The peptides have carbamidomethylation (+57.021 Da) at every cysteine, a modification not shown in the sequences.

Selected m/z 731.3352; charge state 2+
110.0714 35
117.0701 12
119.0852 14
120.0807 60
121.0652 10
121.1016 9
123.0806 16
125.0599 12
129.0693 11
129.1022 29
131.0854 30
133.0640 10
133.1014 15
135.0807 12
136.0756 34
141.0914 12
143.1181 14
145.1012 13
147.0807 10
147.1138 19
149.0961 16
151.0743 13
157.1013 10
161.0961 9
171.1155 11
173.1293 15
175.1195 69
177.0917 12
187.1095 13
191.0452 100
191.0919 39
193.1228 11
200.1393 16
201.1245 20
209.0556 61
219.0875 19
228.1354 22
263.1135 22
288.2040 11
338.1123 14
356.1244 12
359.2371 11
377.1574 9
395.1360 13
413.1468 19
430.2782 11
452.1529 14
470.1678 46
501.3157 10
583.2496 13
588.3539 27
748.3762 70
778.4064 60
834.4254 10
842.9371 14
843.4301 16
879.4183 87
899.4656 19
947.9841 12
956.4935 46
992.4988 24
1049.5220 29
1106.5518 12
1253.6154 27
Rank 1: EGFGGLMCSAAAIR with a sodium ion in place of a proton (+21.982 Da); the site is not settled
Probability correct: 0.90
Taxon: Homo sapiens
Measured neutral mass: 1460.656 Da
Ions assigned: 120.0807 [imm(F)] | 175.1195 [y1] | 191.0452 [b2-H2O] | 209.0556 [b2] | 228.1354 [int. GGL] | 288.2040 [y2] | 338.1123 [b3-H2O] | 356.1244 [b3] | 359.2371 [y3] | 395.1360 [b4-H2O] | 413.1468 [b4] | 430.2782 [y4] | 452.1529 [b5-H2O] | 470.1678 [b5] | 501.3157 [y5] | 583.2496 [b6] | 588.3539 [y6] | 748.3762 [y7] | 879.4183 [y8] | 992.4988 [y9] | 1049.5220 [y10] | 1106.5518 [y11] | 1253.6154 [y12]

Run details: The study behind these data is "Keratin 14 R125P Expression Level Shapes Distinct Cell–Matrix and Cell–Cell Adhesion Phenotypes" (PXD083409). The sample is from Homo sapiens. Recorded for this sample: material: integrin adhesion complexes from keratinocytes; time: 72 h culture; extract: DTBP-crosslinked integrin adhesion complex isolation, in-gel trypsin digestion. Cleavage enzyme: trypsin. Run on Q Exactive HF.